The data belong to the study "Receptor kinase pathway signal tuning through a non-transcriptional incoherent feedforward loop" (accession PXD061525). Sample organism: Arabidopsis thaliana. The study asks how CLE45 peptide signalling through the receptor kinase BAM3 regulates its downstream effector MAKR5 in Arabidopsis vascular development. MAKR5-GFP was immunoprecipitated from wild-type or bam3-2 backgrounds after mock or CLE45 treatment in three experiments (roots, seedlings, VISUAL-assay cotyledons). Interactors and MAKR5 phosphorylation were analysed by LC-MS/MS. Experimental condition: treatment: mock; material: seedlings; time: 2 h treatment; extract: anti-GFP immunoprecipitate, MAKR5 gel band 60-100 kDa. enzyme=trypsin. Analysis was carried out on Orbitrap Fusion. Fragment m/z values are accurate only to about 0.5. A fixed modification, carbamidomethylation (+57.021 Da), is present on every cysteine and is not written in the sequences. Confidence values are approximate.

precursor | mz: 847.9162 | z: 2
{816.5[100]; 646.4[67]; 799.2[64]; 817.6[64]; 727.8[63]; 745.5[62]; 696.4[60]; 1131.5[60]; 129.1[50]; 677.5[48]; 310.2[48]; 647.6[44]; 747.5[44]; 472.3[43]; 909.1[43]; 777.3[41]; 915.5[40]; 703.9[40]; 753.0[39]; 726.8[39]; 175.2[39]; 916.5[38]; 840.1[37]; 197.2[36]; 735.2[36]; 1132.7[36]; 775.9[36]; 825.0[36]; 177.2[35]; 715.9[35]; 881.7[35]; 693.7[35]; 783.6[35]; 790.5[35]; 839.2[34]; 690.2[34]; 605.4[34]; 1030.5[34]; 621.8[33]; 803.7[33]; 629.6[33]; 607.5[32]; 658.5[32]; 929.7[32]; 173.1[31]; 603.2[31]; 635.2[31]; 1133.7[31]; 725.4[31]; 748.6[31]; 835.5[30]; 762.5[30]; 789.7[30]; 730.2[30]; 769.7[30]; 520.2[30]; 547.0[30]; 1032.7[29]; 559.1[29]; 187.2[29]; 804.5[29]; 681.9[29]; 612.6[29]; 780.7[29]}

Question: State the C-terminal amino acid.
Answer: R (arginine).

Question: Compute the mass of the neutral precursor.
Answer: 1693.818 Da, calculated as (m/z − 1.00728) × 2.

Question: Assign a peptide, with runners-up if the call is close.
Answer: GFETETDVAVSSPVTR
Match confidence: high
Alternative assignments: -

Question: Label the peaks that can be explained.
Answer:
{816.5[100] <y8+>; 646.4[67] <y6+>; 799.2[64] <?>; 817.6[64] <y8+ isotope>; 727.8[63] <?>; 745.5[62] <y7+>; 696.4[60] <?>; 1131.5[60] <y11+>; 129.1[50] <?>; 677.5[48] <?>; 310.2[48] <?>; 647.6[44] <?>; 747.5[44] <?>; 472.3[43] <y4+>; 909.1[43] <?>; 777.3[41] <?>; 915.5[40] <y9+>; 703.9[40] <?>; 753.0[39] <?>; 726.8[39] <?>; 175.2[39] <y1+>; 916.5[38] <?>; 840.1[37] <?>; 197.2[36] <?>; 735.2[36] <?>; 1132.7[36] <y11+ isotope>; 775.9[36] <?>; 825.0[36] <?>; 177.2[35] <a2+>; 715.9[35] <?>; 881.7[35] <?>; 693.7[35] <?>; 783.6[35] <?>; 790.5[35] <?>; 839.2[34] <p-H2O++>; 690.2[34] <?>; 605.4[34] <?>; 1030.5[34] <y10+>; 621.8[33] <?>; 803.7[33] <?>; 629.6[33] <?>; 607.5[32] <?>; 658.5[32] <?>; 929.7[32] <?>; 173.1[31] <?>; 603.2[31] <?>; 635.2[31] <?>; 1133.7[31] <?>; 725.4[31] <?>; 748.6[31] <?>; 835.5[30] <?>; 762.5[30] <?>; 789.7[30] <?>; 730.2[30] <?>; 769.7[30] <?>; 520.2[30] <?>; 547.0[30] <?>; 1032.7[29] <?>; 559.1[29] <?>; 187.2[29] <b2-H2O+>; 804.5[29] <?>; 681.9[29] <?>; 612.6[29] <?>; 780.7[29] <?>}

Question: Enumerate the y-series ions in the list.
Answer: y1, y4, y6, y7, y8, y9, y10 and y11.